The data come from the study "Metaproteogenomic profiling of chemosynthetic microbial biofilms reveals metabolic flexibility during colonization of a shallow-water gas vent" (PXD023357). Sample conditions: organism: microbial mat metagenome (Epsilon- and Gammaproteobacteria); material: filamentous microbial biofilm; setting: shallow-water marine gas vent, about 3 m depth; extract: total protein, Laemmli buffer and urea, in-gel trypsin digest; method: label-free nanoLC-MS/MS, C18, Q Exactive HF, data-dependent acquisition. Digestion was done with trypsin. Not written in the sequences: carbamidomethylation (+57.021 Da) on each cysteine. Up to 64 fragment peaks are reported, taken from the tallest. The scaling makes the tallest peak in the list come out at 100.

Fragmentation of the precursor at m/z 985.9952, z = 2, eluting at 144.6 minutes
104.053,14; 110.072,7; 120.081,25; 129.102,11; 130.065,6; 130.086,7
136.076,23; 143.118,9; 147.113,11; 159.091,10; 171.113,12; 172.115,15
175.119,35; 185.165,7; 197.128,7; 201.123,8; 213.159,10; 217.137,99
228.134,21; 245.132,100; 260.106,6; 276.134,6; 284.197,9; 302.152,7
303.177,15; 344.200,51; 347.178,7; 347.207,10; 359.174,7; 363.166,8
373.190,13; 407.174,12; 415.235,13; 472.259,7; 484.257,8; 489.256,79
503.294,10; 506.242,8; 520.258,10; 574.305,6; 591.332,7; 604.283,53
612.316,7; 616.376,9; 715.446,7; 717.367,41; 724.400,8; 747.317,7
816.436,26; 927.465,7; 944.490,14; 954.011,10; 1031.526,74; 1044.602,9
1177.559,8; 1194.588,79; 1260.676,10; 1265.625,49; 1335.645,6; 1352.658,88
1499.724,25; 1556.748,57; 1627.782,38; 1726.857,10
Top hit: none found
Measured neutral mass: 1969.976 Da